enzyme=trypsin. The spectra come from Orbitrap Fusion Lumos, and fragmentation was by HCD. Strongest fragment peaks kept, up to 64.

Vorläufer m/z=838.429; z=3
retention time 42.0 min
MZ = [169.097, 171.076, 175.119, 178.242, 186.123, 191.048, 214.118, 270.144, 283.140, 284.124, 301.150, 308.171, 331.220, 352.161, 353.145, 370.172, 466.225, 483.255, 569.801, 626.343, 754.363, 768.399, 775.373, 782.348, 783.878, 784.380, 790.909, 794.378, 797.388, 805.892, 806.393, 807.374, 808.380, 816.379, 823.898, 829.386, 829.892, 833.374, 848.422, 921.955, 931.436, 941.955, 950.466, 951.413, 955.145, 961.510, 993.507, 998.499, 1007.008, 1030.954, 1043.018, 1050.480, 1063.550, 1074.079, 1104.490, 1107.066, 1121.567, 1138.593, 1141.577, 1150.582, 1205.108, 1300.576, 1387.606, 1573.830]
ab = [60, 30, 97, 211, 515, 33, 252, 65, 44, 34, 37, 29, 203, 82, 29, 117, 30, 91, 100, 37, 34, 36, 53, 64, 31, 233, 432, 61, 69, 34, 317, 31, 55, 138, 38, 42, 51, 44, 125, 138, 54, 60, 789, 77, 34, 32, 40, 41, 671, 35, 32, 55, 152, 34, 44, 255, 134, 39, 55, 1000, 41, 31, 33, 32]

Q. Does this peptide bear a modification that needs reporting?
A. No reportable modification.

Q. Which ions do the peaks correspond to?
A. internal-PA = 169.097; y1 = 175.119; a2 = 186.123; b2 = 214.118; b3-H2O = 283.140; b3-NH3 = 284.124; b3 = 301.150; y2 = 331.220; b4-H2O = 370.172; b5-H2O = 483.255; y10²⁺ = 569.801; y11²⁺ = 626.343; y6-NH3 = 768.399; y14²⁺ = 790.909; y15²⁺ = 848.422; y16²⁺ = 921.955; y17-NH3²⁺ = 941.955; y17²⁺ = 950.466; y18-NH3²⁺ = 998.499; y18²⁺ = 1007.008; y19²⁺ = 1063.550; y20²⁺ = 1107.066; y10-NH3 = 1121.567; y10 = 1138.593; y21-H2O²⁺ = 1141.577; y21²⁺ = 1150.582

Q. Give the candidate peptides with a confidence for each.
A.
  NVSSILGFDSNQLPANAPIEDRR (0.99)

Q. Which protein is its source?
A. [Pyruvate dehydrogenase [acetyl-transferring]]-phosphatase 1, mitochondrial (PDP1, Q9P0J1), residues 105 to 127.

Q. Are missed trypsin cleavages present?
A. 1 missed, following R22.

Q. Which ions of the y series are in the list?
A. y1, y2, y10, y11, y14, y15, y16, y17, y18, y19, y20 and y21.

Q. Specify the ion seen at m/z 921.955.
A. Assignment for m/z 921.955: y16²⁺, i.e. the last 16 residues (FDSNQLPANAPIEDRR), charge 2+.